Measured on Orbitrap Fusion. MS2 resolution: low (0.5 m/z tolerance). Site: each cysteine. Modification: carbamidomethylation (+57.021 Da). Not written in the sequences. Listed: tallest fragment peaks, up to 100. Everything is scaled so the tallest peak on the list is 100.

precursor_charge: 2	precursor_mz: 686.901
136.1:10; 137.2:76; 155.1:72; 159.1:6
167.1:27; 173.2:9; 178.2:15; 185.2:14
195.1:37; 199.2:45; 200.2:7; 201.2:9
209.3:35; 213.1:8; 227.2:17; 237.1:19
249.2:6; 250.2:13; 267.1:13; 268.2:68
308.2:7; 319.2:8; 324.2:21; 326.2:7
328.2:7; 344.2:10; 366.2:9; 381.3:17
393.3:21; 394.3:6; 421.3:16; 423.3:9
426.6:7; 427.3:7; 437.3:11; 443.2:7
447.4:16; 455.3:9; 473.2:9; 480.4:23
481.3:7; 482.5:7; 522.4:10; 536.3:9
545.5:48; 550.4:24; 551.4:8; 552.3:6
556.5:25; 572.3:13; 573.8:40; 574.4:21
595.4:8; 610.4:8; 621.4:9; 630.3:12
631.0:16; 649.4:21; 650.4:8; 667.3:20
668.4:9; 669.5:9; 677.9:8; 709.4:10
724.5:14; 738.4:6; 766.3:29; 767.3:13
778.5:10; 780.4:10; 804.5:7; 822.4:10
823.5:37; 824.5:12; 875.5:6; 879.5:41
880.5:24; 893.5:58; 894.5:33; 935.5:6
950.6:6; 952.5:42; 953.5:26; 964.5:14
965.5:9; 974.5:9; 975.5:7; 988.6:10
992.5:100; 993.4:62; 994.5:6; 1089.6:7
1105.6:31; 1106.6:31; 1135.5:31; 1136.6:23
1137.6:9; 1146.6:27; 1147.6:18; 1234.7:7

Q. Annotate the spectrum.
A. 155.1 is y_1; 268.2 is y_2; 381.3 is y_3; 480.4 is y_4; 595.4 is y_5; 724.5 is y_6; 823.5 is y_7; 952.5 is y_8; 1089.6 is y_9; 545.5 is y_9++; 1146.6 is y_10; 573.8 is y_10++; 630.3 is y_11++; 227.2 is b_2; 421.3 is b_4; 550.4 is b_5; 649.4 is b_6; 778.5 is b_7; 893.5 is b_8; 447.4 is b_8++; 992.5 is b_9; 1105.6 is b_10; 137.2 is y_1-H2O; 250.2 is y_2-H2O; 935.5 is y_8-NH3; 209.3 is b_2-H2O; 875.5 is b_8-H2O; 974.5 is b_9-H2O; 199.2 is a_2; 393.3 is a_4; 522.4 is a_5; 964.5 is a_9; 677.9 is p-H2O++; 481.3 is y_4 isotope; 551.4 is b_5 isotope; 650.4 is b_6 isotope; 824.5 is y_7 isotope; 894.5 is b_8 isotope; 953.5 is y_8 isotope; 993.4 is b_9 isotope; 1147.6 is y_10 isotope

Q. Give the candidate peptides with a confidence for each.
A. LLGHEVEDVIIK[Label:13C(6)15N(2)] - 0.99

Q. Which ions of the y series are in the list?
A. y1, y2, y3, y4, y5, y6, y7, y8, y9, y10 and y11.